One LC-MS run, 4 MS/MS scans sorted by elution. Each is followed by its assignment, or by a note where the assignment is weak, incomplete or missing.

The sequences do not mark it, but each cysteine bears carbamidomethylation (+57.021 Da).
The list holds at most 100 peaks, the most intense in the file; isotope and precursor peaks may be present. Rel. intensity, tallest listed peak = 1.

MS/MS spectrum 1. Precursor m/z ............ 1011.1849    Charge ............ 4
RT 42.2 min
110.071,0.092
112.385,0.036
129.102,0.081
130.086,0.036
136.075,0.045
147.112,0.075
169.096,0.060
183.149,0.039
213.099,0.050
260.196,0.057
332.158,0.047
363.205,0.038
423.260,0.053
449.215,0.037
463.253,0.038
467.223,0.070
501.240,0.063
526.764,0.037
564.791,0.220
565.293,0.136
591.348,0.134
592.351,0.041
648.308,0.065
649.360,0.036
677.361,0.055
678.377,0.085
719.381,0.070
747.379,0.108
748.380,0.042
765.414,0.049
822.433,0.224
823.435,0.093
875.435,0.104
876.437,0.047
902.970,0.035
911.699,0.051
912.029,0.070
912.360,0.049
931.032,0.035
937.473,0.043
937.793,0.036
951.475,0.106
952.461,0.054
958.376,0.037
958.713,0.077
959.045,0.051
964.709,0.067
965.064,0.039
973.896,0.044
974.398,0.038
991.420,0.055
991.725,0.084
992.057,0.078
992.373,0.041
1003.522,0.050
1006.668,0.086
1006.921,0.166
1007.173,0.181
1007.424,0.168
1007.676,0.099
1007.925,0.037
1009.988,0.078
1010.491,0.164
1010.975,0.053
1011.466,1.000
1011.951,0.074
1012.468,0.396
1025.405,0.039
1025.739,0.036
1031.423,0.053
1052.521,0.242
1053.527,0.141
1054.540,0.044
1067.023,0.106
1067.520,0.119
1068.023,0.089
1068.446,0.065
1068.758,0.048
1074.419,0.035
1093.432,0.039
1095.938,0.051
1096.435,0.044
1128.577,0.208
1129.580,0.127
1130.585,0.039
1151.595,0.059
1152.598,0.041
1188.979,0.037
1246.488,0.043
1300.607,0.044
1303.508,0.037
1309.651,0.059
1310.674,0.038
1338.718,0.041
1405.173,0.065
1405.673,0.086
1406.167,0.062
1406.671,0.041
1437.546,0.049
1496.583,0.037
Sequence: TRNEFVQKGEAD[-18.0106]DEDDDEDGQDNQGTVTEGSSPAYLK
Probability correct: 0.15
Could also be: TRNEFVQKGEADD[-18.0106]EDDDEDGQDNQGTVTEGSSPAYLK 0.15; TRNEFVQKGEADDED[-18.0106]DDEDGQDNQGTVTEGSSPAYLK 0.15; TRNEFVQKGEADDEDD[-18.0106]DEDGQDNQGTVTEGSSPAYLK 0.15; another sequence or form 0.40
The peaks do not settle the modification site.
What each peak is for the first candidate: y1-H2O at 129.102, y1-NH3 at 130.086, imm. Y at 136.075, y1 at 147.112, int PA at 169.096, y2 at 260.196, int PAY at 332.158, y3 at 423.260, b4 at 501.240, y10^2 at 526.764, y5 at 591.348, y5 M+1 at 592.351, b5 at 648.308, y6 at 678.377, a6 at 719.381, b6 at 747.379, b6 M+1 at 748.380, y7 at 765.414, y8 at 822.433, y8 M+1 at 823.435, b7 at 875.435, b7 M+1 at 876.437, b24^3 at 911.699, b24^3 M+1 at 912.029, b24^3 M+2 at 912.360, y9 at 951.475, b17^2 at 973.896, b17^2 M+1 at 974.398, b8 at 1003.522, prec-H2O^4 at 1006.668, prec-NH3^4 at 1006.921, prec-NH3^4 M+1 at 1007.173, prec-NH3^4 M+2 at 1007.424, prec-NH3^4 M+3 at 1007.676, y10 at 1052.521, y10 M+1 at 1053.527, y10 M+2 at 1054.540, b19^2 at 1095.938, b19^2 M+1 at 1096.435, y11 at 1151.595, y11 M+1 at 1152.598, y13 at 1309.651, b26-NH3^2 at 1437.546

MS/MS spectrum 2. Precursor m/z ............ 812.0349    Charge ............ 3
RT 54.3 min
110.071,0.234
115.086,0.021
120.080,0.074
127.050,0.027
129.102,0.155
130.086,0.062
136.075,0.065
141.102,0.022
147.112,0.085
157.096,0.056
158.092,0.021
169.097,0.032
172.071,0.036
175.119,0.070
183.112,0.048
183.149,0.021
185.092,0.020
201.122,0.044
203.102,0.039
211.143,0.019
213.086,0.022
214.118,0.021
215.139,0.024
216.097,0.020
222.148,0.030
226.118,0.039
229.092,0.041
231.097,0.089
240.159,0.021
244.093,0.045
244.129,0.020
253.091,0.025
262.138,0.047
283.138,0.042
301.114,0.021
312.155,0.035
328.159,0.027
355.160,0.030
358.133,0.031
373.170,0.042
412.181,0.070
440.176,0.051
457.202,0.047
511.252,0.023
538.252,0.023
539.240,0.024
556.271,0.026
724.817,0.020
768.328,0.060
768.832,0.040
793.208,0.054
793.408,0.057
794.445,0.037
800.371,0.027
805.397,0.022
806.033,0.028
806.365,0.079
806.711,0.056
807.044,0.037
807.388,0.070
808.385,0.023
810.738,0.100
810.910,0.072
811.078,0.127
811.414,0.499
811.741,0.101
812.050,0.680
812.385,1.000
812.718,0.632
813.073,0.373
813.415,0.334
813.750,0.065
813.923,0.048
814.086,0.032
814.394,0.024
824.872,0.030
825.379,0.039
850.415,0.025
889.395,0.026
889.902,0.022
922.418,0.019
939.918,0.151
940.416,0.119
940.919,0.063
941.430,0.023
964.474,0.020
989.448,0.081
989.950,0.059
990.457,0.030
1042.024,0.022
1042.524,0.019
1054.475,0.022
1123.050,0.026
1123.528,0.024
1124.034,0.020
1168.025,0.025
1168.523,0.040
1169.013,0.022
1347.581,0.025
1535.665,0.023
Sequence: VGGNEVTELSTGSSGHDS[-18.0106]SLFEDK
Probability correct: 0.50
Could also be: VGGNEVTELSTGSSGHDSSLFED[-18.0106]K 0.15; VGGNEVTELSTGSSGHDSSLFE[-18.0106]DK 0.10; VGGNEVTELSTGSSGHDSS[-18.0106]LFEDK 0.10; another sequence or form 0.15
The peaks do not settle the modification site.
From protein: Bromodomain-containing protein 7 (BRD7, Q9NPI1)
Residues: 29-52
What each peak is for the first candidate: imm. H at 110.071, imm. F at 120.080, a2 at 129.102, y1-NH3 at 130.086, y1 at 147.112, b2 at 157.096, int GN at 172.071, int VT-H2O at 183.112, int VT at 201.122, int TE-CO at 203.102, int TE-H2O at 213.086, b3 at 214.118, int NE-CO at 216.097, int GGN at 229.092, int TE at 231.097, int NE at 244.093, y2-H2O at 244.129, int HD at 253.091, y2 at 262.138, int GNE at 301.114, b4 at 328.159, int GGNE at 358.133, y3-H2O at 373.170, b5-NH3 at 440.176, b5 at 457.202, y4 at 538.252, b6-NH3 at 539.240, b6 at 556.271, y14^2 at 724.817, y15^2 at 768.328, y15^2 M+1 at 768.832, prec-H2O^3 at 806.033, prec-NH3^3 at 806.365, y7 at 807.388, y7 M+1 at 808.385, y16^2 at 824.872, y16^2 M+1 at 825.379, y17^2 at 889.395, y17^2 M+1 at 889.902, y8 at 922.418, y18^2 at 939.918, y18^2 M+1 at 940.416, y18^2 M+2 at 940.919, y19^2 at 989.448, y19^2 M+1 at 989.950, y19^2 M+2 at 990.457, y23^2 at 1168.025, y23^2 M+1 at 1168.523, y13 at 1347.581, y15 at 1535.665

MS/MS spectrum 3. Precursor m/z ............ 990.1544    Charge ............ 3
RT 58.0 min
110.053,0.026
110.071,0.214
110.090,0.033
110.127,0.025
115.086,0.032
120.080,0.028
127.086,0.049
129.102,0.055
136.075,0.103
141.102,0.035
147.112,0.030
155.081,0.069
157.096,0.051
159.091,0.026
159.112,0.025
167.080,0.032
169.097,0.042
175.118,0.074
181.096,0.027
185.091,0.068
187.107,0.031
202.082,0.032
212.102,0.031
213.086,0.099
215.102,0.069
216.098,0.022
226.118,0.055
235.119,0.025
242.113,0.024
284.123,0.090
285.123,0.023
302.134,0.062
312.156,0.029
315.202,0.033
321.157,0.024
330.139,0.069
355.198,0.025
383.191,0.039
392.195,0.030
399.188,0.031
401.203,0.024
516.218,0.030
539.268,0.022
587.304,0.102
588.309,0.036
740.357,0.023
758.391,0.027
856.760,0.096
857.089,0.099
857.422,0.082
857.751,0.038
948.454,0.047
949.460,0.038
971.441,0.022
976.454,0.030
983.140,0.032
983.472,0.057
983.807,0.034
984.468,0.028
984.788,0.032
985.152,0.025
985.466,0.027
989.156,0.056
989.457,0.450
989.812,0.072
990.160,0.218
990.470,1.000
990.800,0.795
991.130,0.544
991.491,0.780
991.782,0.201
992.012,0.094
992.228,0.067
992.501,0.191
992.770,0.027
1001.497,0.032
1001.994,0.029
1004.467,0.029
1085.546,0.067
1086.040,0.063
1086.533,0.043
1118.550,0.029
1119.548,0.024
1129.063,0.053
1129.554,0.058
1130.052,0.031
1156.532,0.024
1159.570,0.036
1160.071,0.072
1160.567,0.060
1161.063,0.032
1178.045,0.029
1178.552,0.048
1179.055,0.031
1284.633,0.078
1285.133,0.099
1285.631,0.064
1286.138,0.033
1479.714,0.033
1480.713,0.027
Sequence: VDSVPDVSPAPSPAGIPHGSQTIGN[+0.9840]HFQR
Probability correct: 0.85
Could also be: another sequence or form 0.15
Modified residues: deamidation on N25
Elemental formula: C129H198N38O43
Matched intensity: 21%
From protein: AT-rich interactive domain-containing protein 2 (ARID2, Q68CP9)
Residues: 624-652
What each peak is: imm. H at 110.071, imm. F at 120.080, y1 at 175.118, a2 at 187.107, b2 at 215.102, int PAG at 226.118, b3-H2O at 284.123, b3 at 302.134, int VPD at 312.156, int VSPA at 355.198, b4-H2O at 383.191, int DSVP at 399.188, b4 at 401.203, y4 at 587.304, y4 M+1 at 588.309, y13^2 at 740.357, prec^3 at 990.160, y19^2 at 1001.497, y19^2 M+1 at 1001.994, y21^2 at 1085.546, y21^2 M+1 at 1086.040, y21^2 M+2 at 1086.533, y22^2 at 1129.063, y25^2 at 1284.633, y25^2 M+1 at 1285.133, y25^2 M+2 at 1285.631, y25^2 M+3 at 1286.138, y13 at 1479.714, y13 M+1 at 1480.713

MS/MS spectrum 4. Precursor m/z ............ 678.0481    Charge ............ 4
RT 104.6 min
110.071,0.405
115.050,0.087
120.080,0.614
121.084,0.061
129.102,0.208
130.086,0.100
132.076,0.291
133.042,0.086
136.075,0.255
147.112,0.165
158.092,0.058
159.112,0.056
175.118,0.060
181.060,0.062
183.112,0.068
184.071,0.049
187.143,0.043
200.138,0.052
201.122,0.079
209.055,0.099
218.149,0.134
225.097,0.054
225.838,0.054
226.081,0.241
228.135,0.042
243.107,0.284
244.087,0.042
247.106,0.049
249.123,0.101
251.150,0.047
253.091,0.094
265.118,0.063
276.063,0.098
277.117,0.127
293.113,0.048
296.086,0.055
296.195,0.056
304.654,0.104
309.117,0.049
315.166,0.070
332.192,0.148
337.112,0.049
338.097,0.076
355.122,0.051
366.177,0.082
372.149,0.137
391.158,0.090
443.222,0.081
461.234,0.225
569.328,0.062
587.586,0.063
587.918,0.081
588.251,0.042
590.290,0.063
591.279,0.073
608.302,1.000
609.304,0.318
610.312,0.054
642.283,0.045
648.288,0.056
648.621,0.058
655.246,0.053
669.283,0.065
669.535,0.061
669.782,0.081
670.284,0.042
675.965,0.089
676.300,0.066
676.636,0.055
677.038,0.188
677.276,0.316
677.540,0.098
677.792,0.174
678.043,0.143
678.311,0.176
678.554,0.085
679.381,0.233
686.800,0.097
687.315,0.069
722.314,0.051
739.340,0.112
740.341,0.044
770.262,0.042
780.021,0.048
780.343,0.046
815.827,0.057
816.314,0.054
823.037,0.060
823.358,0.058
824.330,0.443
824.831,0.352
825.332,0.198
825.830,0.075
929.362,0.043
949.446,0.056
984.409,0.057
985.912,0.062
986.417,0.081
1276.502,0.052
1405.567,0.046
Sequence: NQEYETLDHLECDLN[-17.0265]LMFENAK
Probability correct: 0.70
Could also be: another sequence or form 0.30
What each peak is: imm. H at 110.071, imm. F at 120.080, imm. F M+1 at 121.084, y1-H2O at 129.102, y1-NH3 at 130.086, imm. C(cam) at 133.042, imm. Y at 136.075, y1 at 147.112, y2-H2O at 200.138, y2-NH3 at 201.122, y2 at 218.149, b2-H2O at 225.097, b2-NH3 at 226.081, b2 at 243.107, int FE-CO at 249.123, int HL at 251.150, int DH at 253.091, int EY-CO at 265.118, int CD at 276.063, int FE at 277.117, int EY at 293.113, y5^2 at 304.654, y3-NH3 at 315.166, y3 at 332.192, b3-NH3 at 355.122, int LDH at 366.177, b3 at 372.149, int FEN at 391.158, y4-H2O at 443.222, y4 at 461.234, y5-H2O at 590.290, y5-NH3 at 591.279, y5 at 608.302, y5 M+1 at 609.304, y5 M+2 at 610.312, prec^4 at 678.043, b11^2 at 686.800, y6-NH3 at 722.314, y6 at 739.340, y6 M+1 at 740.341, y19^3 at 780.021, y20^3 at 823.037, b13^2 at 824.330, b13^2 M+1 at 824.831, b13^2 M+2 at 825.332, b13^2 M+3 at 825.830, y8 at 949.446, b16^2 at 985.912, b16^2 M+1 at 986.417

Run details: The biological source of the sample is Homo sapiens. Conditions of this sample: strain: Expi293F; material: purified recombinant PBAF complex bound to acetylated nucleosome; treatment: DSS cross-linking with ADP-BeF3. Cleavage enzyme: trypsin. MS/MS on Q Exactive, fragmentation by HCD.